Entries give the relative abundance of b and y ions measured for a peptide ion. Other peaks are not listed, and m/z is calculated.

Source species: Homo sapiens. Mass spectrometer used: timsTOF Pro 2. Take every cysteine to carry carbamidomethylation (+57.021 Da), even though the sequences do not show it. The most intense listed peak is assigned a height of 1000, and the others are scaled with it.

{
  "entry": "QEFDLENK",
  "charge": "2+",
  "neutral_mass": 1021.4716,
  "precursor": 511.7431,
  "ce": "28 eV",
  "ms2": [[258.108,661,"b2"],[261.156,389,"y2"],[390.198,506,"y3"],[503.282,247,"y4"],[520.204,481,"b4"],[618.309,376,"y5"],[633.288,74,"b5"],[765.378,1000,"y6"],[876.373,62,"b7"],[894.420,204,"y7"]]
}

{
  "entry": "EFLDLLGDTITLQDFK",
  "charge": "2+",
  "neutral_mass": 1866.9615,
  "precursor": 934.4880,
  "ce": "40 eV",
  "ms2": [[277.118,679,"b2"],[505.229,1000,"b4"],[618.313,469,"b5"],[650.351,370,"y5"],[731.397,642,"b6"],[751.398,519,"y6"],[788.419,271,"b7"],[864.483,123,"y7"],[965.530,914,"y8"],[1004.494,259,"b9"],[1137.579,654,"y10"],[1250.663,161,"y11"]]
}

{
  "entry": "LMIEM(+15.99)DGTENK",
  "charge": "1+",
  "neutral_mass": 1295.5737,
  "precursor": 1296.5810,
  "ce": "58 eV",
  "ms2": [[548.267,1000,"y5"],[663.294,786,"y6"],[749.321,119,"b6"],[810.330,143,"y7"],[907.390,262,"b8"],[939.372,667,"y8"],[1036.433,619,"b9"],[1150.475,548,"b10"]]
}

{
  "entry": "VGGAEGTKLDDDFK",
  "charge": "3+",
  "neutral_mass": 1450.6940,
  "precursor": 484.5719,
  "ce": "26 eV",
  "ms2": [[294.181,34,"y2"],[491.248,149,"y8^2"],[519.759,356,"y9^2"],[524.235,34,"y4"],[584.280,292,"y10^2"],[619.799,163,"y11^2"],[639.262,88,"y5"],[648.309,336,"y12^2"],[653.302,85,"b13^2"],[676.820,1000,"y13^2"],[752.346,129,"y6"],[880.441,153,"y7"],[981.489,176,"y8"],[1038.510,156,"y9"]]
}

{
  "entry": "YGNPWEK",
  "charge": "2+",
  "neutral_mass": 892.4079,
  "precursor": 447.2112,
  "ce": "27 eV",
  "ms2": [[221.092,203,"b2"],[276.155,171,"y2"],[335.135,57,"b3"],[432.188,69,"b4"],[462.235,211,"y3"],[559.287,825,"y4"],[618.267,53,"b5"],[673.330,415,"y5"],[730.352,1000,"y6"],[747.310,73,"b6"]]
}

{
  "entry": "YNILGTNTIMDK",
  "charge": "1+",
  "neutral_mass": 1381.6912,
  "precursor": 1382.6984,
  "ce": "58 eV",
  "ms2": [[391.198,171,"b3"],[393.180,776,"y3"],[504.282,790,"b4"],[607.312,1000,"y5"],[822.403,684,"y7"],[877.441,605,"b8"],[879.424,329,"y8"],[990.525,645,"b9"],[992.508,460,"y9"],[1105.592,487,"y10"],[1236.593,316,"b11"]]
}

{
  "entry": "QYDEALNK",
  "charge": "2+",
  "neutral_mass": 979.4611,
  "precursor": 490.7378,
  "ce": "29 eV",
  "ms2": [[261.156,342,"y2"],[292.129,86,"b2"],[374.240,358,"y3"],[407.156,286,"b3"],[445.277,717,"y4"],[574.320,326,"y5"],[607.236,105,"b5"],[689.346,1000,"y6"],[720.320,178,"b6"],[834.363,113,"b7"],[852.410,248,"y7"]]
}

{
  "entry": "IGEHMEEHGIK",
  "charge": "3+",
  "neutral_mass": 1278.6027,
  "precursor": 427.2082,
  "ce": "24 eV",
  "ms2": [[292.164,123,"y5^2"],[300.155,94,"b3"],[317.218,82,"y3"],[422.205,195,"y7^2"],[437.214,94,"b4"],[454.277,121,"y4"],[490.735,181,"y8^2"],[510.714,222,"b9^2"],[555.256,119,"y9^2"],[568.255,88,"b5"],[583.320,21,"y5"],[583.767,1000,"y10^2"],[697.297,94,"b6"],[712.362,423,"y6"],[826.340,152,"b7"],[843.403,240,"y7"],[980.462,23,"y8"],[1020.420,123,"b9"]]
}

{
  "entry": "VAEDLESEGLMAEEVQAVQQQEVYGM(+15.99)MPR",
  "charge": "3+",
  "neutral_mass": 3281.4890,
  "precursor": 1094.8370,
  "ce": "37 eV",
  "ms2": [[403.212,837,"y3"],[528.266,402,"b5"],[550.248,1000,"y4"],[607.269,674,"y5"],[657.309,663,"b6"],[691.813,880,"y11^2"],[741.347,522,"y12^2"],[744.341,272,"b7"],[770.332,554,"y6"],[776.866,815,"y13^2"],[840.895,598,"y14^2"],[869.401,326,"y7"],[873.384,620,"b8"],[890.429,826,"y15^2"],[998.443,402,"y8"],[1019.472,685,"y17^2"],[1043.489,239,"b10"],[1054.991,750,"y18^2"],[1120.511,380,"y19^2"],[1126.502,511,"y9"],[1174.530,120,"b11"],[1205.564,511,"y21^2"],[1254.561,413,"y10"],[1374.609,348,"b13"],[1378.122,663,"y24^2"]]
}

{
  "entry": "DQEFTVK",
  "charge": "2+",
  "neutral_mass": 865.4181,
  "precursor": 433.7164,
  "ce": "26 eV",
  "ms2": [[244.093,455,"b2"],[246.181,265,"y2"],[347.229,330,"y3"],[494.297,1000,"y4"],[520.204,323,"b4"],[621.251,222,"b5"],[623.340,939,"y5"],[720.320,168,"b6"],[751.398,111,"y6"]]
}